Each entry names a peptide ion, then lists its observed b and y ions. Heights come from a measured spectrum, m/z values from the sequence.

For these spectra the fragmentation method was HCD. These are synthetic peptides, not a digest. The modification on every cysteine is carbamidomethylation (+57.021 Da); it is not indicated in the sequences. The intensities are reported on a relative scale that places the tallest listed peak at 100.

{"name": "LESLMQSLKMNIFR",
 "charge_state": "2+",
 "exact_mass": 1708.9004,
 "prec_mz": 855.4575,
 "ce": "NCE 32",
 "msms": [[1008.566, 100, "y8"], [1136.625, 90, "y9"], [1267.665, 84, "y10"], [734.394, 70, "y12^2"], [330.166, 56, "b3"], [808.450, 55, "y6"], [680.355, 51, "y5"], [634.336, 41, "y10^2"], [921.534, 41, "y7"], [243.134, 39, "b2"], [798.915, 25, "y13^2"], [175.119, 23, "y1"], [549.314, 18, "y4"], [443.250, 17, "b4"], [568.816, 16, "y9^2"], [1467.781, 15, "y12"], [690.878, 14, "y11^2"], [574.291, 9, "b5"], [322.187, 9, "y2"], [435.271, 5, "y3"]]}

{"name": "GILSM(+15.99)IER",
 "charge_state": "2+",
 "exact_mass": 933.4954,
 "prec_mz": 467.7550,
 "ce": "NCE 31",
 "msms": [[651.313, 100, "y5"], [764.397, 70, "y6"], [171.113, 32, "b2"], [564.281, 25, "y4"], [417.246, 18, "y3"], [175.119, 15, "y1"], [382.702, 13, "y6^2"], [304.162, 7, "y2"], [326.160, 7, "y5^2"], [284.197, 5, "b3"], [282.644, 4, "y4^2"], [371.229, 1, "b4"]]}

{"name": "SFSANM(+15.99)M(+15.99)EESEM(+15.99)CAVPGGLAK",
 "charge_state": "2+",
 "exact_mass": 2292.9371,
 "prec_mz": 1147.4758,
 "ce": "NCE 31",
 "msms": [[542.330, 100, "y6"], [641.398, 7, "y7"], [218.150, 4, "y2"], [445.277, 4, "y5"], [388.255, 4, "y4"], [872.466, 4, "y9"], [1235.576, 3, "y12"], [1019.501, 2, "y10"], [1364.618, 2, "y13"], [712.435, 2, "y8"], [235.108, 2, "b2"], [654.255, 1, "b6"], [1059.376, 1, "b9"], [331.234, 1, "y3"], [1493.661, 1, "y14"], [147.113, 1, "y1"], [1148.544, 1, "y11"], [322.140, 1, "b3"], [1275.450, 1, "b11"], [507.220, 1, "b5"], [1640.696, 1, "y15"]]}

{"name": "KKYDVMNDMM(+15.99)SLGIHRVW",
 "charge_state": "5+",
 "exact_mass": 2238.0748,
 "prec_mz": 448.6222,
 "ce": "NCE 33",
 "msms": [[497.737, 100, "b8^2"], [597.326, 97, "y4"], [767.431, 93, "y6"], [384.219, 63, "y6^2"], [484.277, 53, "y8^2"], [129.102, 53, "b2^2"], [205.097, 49, "y1"], [460.267, 45, "y3"], [299.166, 42, "y4^2"], [557.795, 38, "y9^2"], [440.761, 30, "y7^2"], [634.356, 22, "b5"], [710.410, 18, "y5"], [765.396, 16, "b6"], [440.223, 16, "b7^2"], [535.287, 15, "b4"], [880.515, 13, "y7"], [355.708, 11, "y5^2"], [257.197, 8, "b2"], [967.547, 8, "y8"], [304.166, 7, "y2"], [383.202, 7, "b6^2"], [994.466, 6, "b8"], [420.261, 6, "b3"], [415.879, 4, "y10^3"], [563.257, 3, "b9^2"], [317.682, 2, "b5^2"], [268.147, 2, "b4^2"]]}

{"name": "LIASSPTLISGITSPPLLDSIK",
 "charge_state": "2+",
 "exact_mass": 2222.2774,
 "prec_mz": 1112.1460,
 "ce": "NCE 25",
 "msms": [[882.529, 100, "y8"], [1327.747, 93, "y13"], [1070.609, 58, "y10"], [876.511, 44, "y17^2"], [1240.715, 41, "y12"], [1440.831, 37, "y14"], [969.562, 33, "y9"], [896.545, 32, "b9"], [783.461, 28, "b8"], [1752.015, 21, "y17"], [670.377, 18, "b7"], [462.256, 14, "y4"], [1183.693, 13, "y11"], [1153.683, 13, "b12"], [472.277, 13, "b5"], [227.175, 13, "b2"], [298.213, 11, "b3"], [1341.762, 10, "b14"], [575.340, 10, "y5"], [983.577, 10, "b10"], [999.062, 9, "y20^2"], [920.027, 8, "y18^2"], [347.229, 7, "y3"], [785.477, 7, "y7"], [1040.599, 7, "b11"], [1553.915, 6, "y15"], [1254.730, 6, "b13"], [385.245, 5, "b4"], [963.543, 4, "y19^2"], [147.113, 3, "y1"], [1654.963, 3, "y16"], [569.329, 3, "b6"], [260.197, 2, "y2"]]}

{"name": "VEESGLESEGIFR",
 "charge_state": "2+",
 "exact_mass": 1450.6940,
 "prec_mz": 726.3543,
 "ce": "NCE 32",
 "msms": [[229.118, 100, "b2"], [837.410, 88, "y7"], [708.367, 77, "y6"], [1094.548, 73, "y10"], [1223.590, 64, "y11"], [1007.516, 57, "y9"], [492.293, 38, "y4"], [950.494, 24, "y8"], [322.187, 21, "y2"], [358.161, 18, "b3"], [621.336, 17, "y5"], [175.119, 12, "y1"], [1352.633, 9, "y12"], [502.214, 4, "b5"], [435.271, 4, "y3"], [445.193, 4, "b4"], [615.298, 3, "b6"], [744.341, 1, "b7"], [547.777, 1, "y10^2"], [612.299, 1, "y11^2"], [475.751, 1, "y8^2"], [676.820, 1, "y12^2"], [1017.437, 1, "b10"], [831.373, 1, "b8"]]}

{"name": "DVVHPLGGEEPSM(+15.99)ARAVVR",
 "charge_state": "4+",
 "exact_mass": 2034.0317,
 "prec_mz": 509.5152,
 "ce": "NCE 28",
 "msms": [[501.779, 100, "y9^2"], [792.912, 55, "y15^2"], [334.855, 25, "y9^3"], [904.452, 22, "b9"], [566.301, 21, "y10^2"], [607.653, 14, "y17^3"], [215.103, 11, "b2"], [687.843, 11, "y13^2"], [528.944, 10, "y15^3"], [453.253, 10, "y8^2"], [775.410, 9, "b8"], [451.230, 9, "b4"], [574.630, 5, "y16^3"], [661.367, 5, "b6"], [1033.495, 5, "b10"], [452.730, 4, "b9^2"], [659.333, 4, "y12^2"], [718.388, 4, "b7"], [175.119, 4, "y1"], [744.385, 2, "y14^2"], [630.822, 2, "y11^2"], [336.219, 2, "y6^2"], [640.676, 2, "y18^3"], [409.737, 2, "y7^2"], [388.208, 2, "b8^2"], [274.187, 1, "y2"], [314.171, 1, "b3"], [226.119, 1, "b4^2"]]}

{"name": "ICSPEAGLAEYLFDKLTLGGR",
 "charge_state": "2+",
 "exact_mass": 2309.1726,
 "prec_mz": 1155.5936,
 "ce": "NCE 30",
 "msms": [[975.520, 100, "y18^2"], [1019.036, 58, "y19^2"], [1482.795, 46, "y13"], [1652.901, 28, "y15"], [744.473, 28, "y7"], [1411.758, 27, "y12"], [1282.715, 27, "y11"], [1006.568, 26, "y9"], [503.294, 22, "y5"], [1119.652, 22, "y10"], [1099.052, 19, "y20^2"], [289.162, 17, "y3"], [862.473, 16, "y16^2"], [859.500, 15, "y8"], [361.154, 15, "b3"], [616.378, 14, "y6"], [274.122, 13, "b2"], [1595.879, 11, "y14"], [402.246, 11, "y4"], [715.308, 10, "b7"], [1723.938, 10, "y16"], [1028.472, 7, "b10"], [828.392, 7, "b8"], [826.954, 7, "y15^2"], [658.286, 7, "b6"], [899.429, 7, "b9"], [1950.033, 6, "y18"], [175.119, 6, "y1"], [926.994, 6, "y17^2"], [587.249, 6, "b5"], [1566.714, 3, "b14"]]}

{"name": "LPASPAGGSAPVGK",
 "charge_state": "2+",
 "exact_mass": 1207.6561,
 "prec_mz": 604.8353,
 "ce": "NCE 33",
 "msms": [[840.457, 100, "y10"], [548.293, 70, "y13^2"], [400.255, 49, "y4"], [369.213, 48, "b4"], [420.732, 42, "y10^2"], [927.489, 39, "y11"], [464.248, 34, "y11^2"], [211.144, 32, "b2"], [998.527, 30, "y12"], [204.134, 30, "y2"], [672.367, 26, "y8"], [282.181, 24, "b3"], [147.113, 23, "y1"], [743.405, 16, "y9"], [809.415, 9, "b10"], [615.346, 7, "y7"], [471.293, 6, "y5"], [303.203, 4, "y3"]]}

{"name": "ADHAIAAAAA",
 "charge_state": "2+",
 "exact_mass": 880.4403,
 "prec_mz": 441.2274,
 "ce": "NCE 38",
 "msms": [[395.167, 100, "b4"], [324.130, 65, "b3"], [579.289, 65, "b6"], [650.326, 62, "b7"], [161.092, 52, "y2"], [508.251, 43, "b5"], [721.363, 13, "b8"], [232.129, 1, "y3"], [290.148, 1, "b6^2"], [325.666, 1, "b7^2"], [792.400, 1, "b9"]]}

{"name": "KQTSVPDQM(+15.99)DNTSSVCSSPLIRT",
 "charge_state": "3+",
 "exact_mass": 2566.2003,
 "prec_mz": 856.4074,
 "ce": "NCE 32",
 "msms": [[544.309, 100, "b5"], [933.482, 99, "y8"], [599.388, 64, "y5"], [773.452, 55, "y7"], [686.420, 34, "y6"], [276.167, 33, "y2"], [1119.583, 26, "y10"], [1206.615, 24, "y11"], [1032.551, 23, "y9"], [257.161, 12, "b2"], [389.251, 12, "y3"], [358.208, 11, "b3"], [1012.457, 11, "y18^2"], [681.304, 8, "b12^2"], [445.241, 8, "b4"], [756.389, 8, "b7"], [300.197, 7, "y5^2"], [467.245, 7, "y8^2"], [884.447, 7, "b8"], [502.335, 6, "y4"], [1307.662, 6, "y12"], [1146.510, 3, "b10"], [1146.528, 3, "b21^2"], [1260.552, 3, "b11"], [1031.483, 2, "b9"], [630.780, 2, "b11^2"], [1421.705, 2, "y13"], [516.245, 2, "b9^2"], [603.811, 1, "y11^2"], [442.727, 1, "b8^2"], [516.779, 1, "y9^2"], [724.820, 1, "b13^2"], [641.362, 1, "b6"], [120.066, 1, "y1"], [343.713, 1, "y6^2"]]}

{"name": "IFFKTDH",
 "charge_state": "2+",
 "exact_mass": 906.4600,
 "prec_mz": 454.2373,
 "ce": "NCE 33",
 "msms": [[156.077, 100, "y1"], [372.151, 70, "y3"], [647.315, 56, "y5"], [271.104, 49, "y2"], [500.246, 42, "y4"], [794.383, 25, "y6"], [397.695, 23, "y6^2"], [261.160, 19, "b2"], [324.161, 13, "y5^2"]]}

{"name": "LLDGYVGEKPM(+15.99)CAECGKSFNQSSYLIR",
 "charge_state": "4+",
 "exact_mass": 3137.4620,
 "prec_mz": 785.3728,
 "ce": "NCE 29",
 "msms": [[971.439, 100, "y25^3"], [1082.485, 94, "y18^2"], [227.175, 88, "b2"], [826.712, 87, "y21^3"], [859.735, 81, "y22^3"], [1214.616, 80, "y10"], [980.516, 78, "y8"], [951.096, 65, "b25^3"], [738.414, 57, "y6"], [175.119, 43, "y1"], [1127.584, 41, "y9"], [780.385, 38, "y13^2"], [933.096, 38, "y24^3"], [1239.564, 32, "y21^2"], [342.202, 32, "b3"], [866.473, 31, "y7"], [721.992, 28, "y18^3"], [651.382, 26, "y5"], [960.441, 26, "y16^2"], [1146.532, 19, "y19^2"], [700.370, 18, "y12^2"], [880.425, 17, "y15^2"], [764.690, 16, "y19^3"], [914.089, 16, "y23^3"], [562.287, 15, "b5"], [807.705, 15, "y20^3"], [1399.733, 14, "y12"], [844.907, 14, "y14^2"], [288.203, 14, "y2"], [1009.133, 13, "y26^3"], [401.287, 13, "y3"], [1559.763, 11, "y13"], [671.859, 9, "y11^2"], [1688.806, 9, "y14"], [399.224, 8, "b4"]]}

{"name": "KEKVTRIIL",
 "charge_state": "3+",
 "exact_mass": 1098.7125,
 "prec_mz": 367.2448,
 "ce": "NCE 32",
 "msms": [[132.102, 100, "y1"], [371.732, 91, "b6^2"], [615.419, 67, "y5"], [428.274, 38, "b7^2"], [714.487, 29, "y6"], [258.145, 17, "b2"], [514.371, 17, "y4"], [484.816, 12, "b8^2"], [742.457, 12, "b6"], [245.186, 8, "y2"], [486.316, 8, "y8^2"], [386.240, 8, "b3"], [586.356, 7, "b5"], [855.541, 7, "b7"], [421.795, 4, "y7^2"], [243.158, 2, "b4^2"]]}